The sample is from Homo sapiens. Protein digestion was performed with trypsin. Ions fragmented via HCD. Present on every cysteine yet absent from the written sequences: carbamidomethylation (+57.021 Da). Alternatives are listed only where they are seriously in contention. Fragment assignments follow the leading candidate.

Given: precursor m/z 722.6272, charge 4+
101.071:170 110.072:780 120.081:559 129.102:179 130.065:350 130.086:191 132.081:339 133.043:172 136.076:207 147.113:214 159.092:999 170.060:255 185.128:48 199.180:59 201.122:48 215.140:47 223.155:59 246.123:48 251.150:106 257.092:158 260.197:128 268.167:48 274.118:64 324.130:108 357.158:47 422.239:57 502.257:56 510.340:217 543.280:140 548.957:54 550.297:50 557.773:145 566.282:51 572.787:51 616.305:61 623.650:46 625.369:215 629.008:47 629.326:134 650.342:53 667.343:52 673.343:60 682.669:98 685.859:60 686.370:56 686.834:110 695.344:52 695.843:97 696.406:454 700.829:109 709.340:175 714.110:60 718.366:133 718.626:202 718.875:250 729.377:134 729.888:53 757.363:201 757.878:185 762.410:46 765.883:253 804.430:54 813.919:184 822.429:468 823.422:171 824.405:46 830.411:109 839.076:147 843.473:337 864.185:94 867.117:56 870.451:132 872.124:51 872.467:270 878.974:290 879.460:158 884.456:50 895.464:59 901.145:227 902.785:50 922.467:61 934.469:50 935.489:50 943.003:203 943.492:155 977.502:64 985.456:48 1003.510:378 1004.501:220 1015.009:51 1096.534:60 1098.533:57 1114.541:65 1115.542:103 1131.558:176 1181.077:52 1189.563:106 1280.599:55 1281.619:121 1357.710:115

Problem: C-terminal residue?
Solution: Lysine (K)

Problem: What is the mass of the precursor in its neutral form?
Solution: 2886.480 Da, where the mass equals 4 times (m/z − 1.00728).

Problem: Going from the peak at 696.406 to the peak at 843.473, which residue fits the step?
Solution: The match is phenylalanine (F): gap 147.067, residue mass 147.068.

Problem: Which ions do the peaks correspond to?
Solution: y1 +K (147.113), y2 +L (260.197), y4 +HI (510.340), y5 +D (625.369), y6 +A (696.406), y7 +F (843.473), y7++ (422.239), y8 +C (1003.510), y8++ (502.257), y9 +Q (1131.558), y9++ (566.282), y11 +LI (1357.710), y13++ +HL (804.430), y18+++ (762.410), y21+++ +TID (872.124), y22+++ +S (901.145), b2 +WS (274.118), b10 (1280.599), b11++ +H (709.340), b12++ +L (765.883), b13++ +L (822.429), b14++ +I (878.974), b15++ +Q (943.003), b15+++ (629.008), b17++ +CF (1096.534), b19++ +AD (1189.563), b20+++ +H (839.076), y1-H2O (129.102), y1-NH3 (130.086), y9-NH3 (1114.541), y9-NH3++ (557.773), b3-H2O (357.158), b11-NH3++ (700.829), b12-NH3++ (757.363), b13-NH3++ (813.919), b14-NH3++ (870.451), b15-NH3++ (934.469), b19-NH3++ (1181.077), a2 (246.123), precursor-NH3++++ (718.366), int TI (215.140), int HL-CO (223.155), int HL (251.150), int ADH (324.130), imm. Q (101.071), imm. H (110.072), imm. F (120.081), imm. C(cam) (133.043), imm. W (159.092)

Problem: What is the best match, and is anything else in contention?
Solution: WSTIDRWPTHHLLIQCFADHILK, probability 0.99

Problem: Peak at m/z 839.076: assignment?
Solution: The peak at m/z 839.076 is b20+++: the first 20 residues (WSTIDRWPTHHLLIQCFADH), charge 3+.

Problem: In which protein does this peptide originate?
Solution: Ferrochelatase, mitochondrial (FECH, P22830), residues 221 to 243.

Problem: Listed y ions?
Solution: y1, y2, y4, y5, y6, y7, y8, y9, y11, y13, y18, y21 and y22.